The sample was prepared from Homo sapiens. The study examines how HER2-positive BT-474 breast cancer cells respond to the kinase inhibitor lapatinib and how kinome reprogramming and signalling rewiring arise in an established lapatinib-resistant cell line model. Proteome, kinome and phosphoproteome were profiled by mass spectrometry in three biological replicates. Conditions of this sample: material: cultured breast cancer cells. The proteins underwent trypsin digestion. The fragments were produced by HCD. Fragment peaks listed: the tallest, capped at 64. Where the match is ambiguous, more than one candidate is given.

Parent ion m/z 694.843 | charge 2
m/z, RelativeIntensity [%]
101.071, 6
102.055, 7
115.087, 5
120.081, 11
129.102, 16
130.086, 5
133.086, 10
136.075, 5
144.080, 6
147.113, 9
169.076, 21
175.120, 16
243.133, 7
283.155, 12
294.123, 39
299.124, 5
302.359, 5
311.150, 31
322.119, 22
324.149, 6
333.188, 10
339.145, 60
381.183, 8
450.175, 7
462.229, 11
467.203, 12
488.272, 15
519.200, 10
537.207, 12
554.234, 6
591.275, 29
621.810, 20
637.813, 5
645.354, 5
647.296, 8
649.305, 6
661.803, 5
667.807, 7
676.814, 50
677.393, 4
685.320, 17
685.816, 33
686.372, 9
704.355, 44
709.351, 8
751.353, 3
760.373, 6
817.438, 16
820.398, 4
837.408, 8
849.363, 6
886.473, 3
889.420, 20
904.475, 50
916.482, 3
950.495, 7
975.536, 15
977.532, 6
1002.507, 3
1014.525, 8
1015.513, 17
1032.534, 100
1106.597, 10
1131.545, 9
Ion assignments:
y9	1032.534
b2-18	339.145
y8	904.475
y6	704.355
y5	591.275
b5	685.320
y9-17	1015.513
y7	817.438
y1	175.120
b3-18	467.203
y4	462.229
y3	333.188
y9-18	1014.525
int(IE)	243.133
E immonium	102.055
Q immonium	101.071
b4-18	554.234
y8-18	886.473
Call: (ac)-QWQSLIEESAR (0.99)
Mods: acetylation on the N-terminus | Calculated monoisotopic mass: 1387.6732 Da | Protein: Serine/threonine-protein kinase PAK 4 (PAK4, O96013) | Location: 38-48